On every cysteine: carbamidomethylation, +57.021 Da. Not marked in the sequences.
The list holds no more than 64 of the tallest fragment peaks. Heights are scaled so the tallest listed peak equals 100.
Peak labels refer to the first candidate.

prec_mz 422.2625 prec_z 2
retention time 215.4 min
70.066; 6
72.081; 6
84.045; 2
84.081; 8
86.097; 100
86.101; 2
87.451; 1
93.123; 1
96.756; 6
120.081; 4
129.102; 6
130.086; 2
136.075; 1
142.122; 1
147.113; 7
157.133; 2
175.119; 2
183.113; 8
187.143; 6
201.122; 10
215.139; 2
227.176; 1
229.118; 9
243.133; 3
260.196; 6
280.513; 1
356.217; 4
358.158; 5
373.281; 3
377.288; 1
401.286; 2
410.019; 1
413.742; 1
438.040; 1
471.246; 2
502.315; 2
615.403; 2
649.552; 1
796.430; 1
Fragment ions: 84.045 [Imm-E-18], 84.081 [Imm-K-17], 86.097 [Imm-L/I], 129.102 [y1-18], 130.086 [y1-17], 147.113 [y1], 201.122 [a2], 215.139 [internal IE-28], 227.176 [internal LL], 229.118 [b2], 243.133 [internal IE], 260.196 [y2], 356.217 [internal IEL], 358.158 [internal DIE], 373.281 [y3], 413.742 [parent-17^2], 471.246 [b4], 502.315 [y4], 615.403 [y5]
ID: IDIELLK - medium, 65% or LDLELLK - very low, 30%
I/L variants: identical fragment masses.
Observed mass: 842.510 Da

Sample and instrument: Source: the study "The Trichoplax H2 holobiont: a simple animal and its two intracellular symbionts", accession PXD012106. Origin (species): Trichoplax sp. H2. Sample details: material: whole animals. For digestion, trypsin was used. For these measurements the instrument was Q Exactive and fragmentation was done by HCD.